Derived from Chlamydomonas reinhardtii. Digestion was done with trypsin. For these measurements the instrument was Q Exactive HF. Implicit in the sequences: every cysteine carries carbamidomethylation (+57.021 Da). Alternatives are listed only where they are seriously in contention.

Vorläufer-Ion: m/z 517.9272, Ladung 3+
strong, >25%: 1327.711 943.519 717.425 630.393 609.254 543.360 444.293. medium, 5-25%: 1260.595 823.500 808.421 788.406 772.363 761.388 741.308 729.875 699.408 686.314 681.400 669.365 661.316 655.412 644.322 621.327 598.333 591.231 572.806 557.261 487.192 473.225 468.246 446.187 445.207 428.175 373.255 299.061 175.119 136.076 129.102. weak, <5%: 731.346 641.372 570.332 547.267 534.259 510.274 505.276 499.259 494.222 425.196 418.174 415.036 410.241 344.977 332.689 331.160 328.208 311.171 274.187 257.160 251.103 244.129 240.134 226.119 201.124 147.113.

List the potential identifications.
1. YSDKDPESSVAVVR | 0.99

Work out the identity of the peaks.
175.119 (y1), 274.187 (y2), 373.255 (y3), 444.293 (y4), 543.360 (y5), 630.393 (y6), 717.425 (y7), 943.519 (y9), 251.103 (b2), 494.222 (b4), 609.254 (b5), 418.174 (b7++), 257.160 (y2-NH3), 699.408 (y7-H2O), 244.129 (internal DK), 331.160 (internal SDK), 446.187 (internal SDKD), 136.076 (imm. Y)

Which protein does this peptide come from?
RRM domain-containing protein (CHLRE_02g101950v5, A0A2K3E2C0), residues 95 to 108.